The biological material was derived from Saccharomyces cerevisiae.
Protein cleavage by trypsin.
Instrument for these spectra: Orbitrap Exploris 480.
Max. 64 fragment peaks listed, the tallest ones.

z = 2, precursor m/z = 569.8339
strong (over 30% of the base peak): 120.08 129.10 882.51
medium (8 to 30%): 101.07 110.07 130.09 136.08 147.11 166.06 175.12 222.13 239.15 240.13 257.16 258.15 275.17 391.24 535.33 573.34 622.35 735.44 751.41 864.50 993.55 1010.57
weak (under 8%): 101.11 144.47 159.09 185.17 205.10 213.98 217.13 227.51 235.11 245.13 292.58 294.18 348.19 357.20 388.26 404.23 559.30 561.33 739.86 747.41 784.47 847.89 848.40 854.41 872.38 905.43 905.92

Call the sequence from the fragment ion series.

The precursor has m/z 569.8339 and charge 2+, which gives a neutral mass of 1137.653 Da.

Here is the y series, read from the C-terminus and starting from water plus a proton (19.018):
y1 147.11: +128.09 = K
y2 275.17: +128.06 = Q
y3 388.26: +113.09 = L/I
y4 535.33: +147.07 = F
y5 622.35: +87.02 = S
y6 735.44: +113.09 = L/I
y7 882.51: +147.07 = F
y8 1010.57: +128.06 = Q
MH+ exceeds the last y ion by 128.09, corresponding to K

From the N-terminus, the b series, with one proton (1.007) as its origin:
b2 257.16: +256.15 = a gap (could be K + Q, in either order)
b3 404.23: +147.07 = F
b? 751.41: +347.18 = an open gap
b? 864.50: +113.09 = L/I
Taking water and the last b ion from MH+ leaves 256.15 = a gap (could be K + Q, in either order)

The spectrum matches KQFLSFLQK, whose calculated mass is 1137.655 Da. Telling L from I takes more than these masses.

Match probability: 99%
Annotated peaks:
* 129.10 = y1-H2O
* 882.51 = y7
* 120.08 = imm(F)
* 101.07 = imm(Q)
* 1010.57 = y8
* 622.35 = y5
* 240.13 = b2-NH3
* 751.41 = b6
* 147.11 = y1
* 993.55 = y8-NH3
* 258.15 = y2-NH3
* 735.44 = y6
* 257.16 = b2
* 130.09 = y1-NH3
* 239.15 = b2-H2O
* 864.50 = b7
* 275.17 = y2
* 535.33 = y4
* 388.26 = y3
* 404.23 = b3
* 235.11 = int SF
* 101.11 = a1
* 561.33 = parent-NH3^2+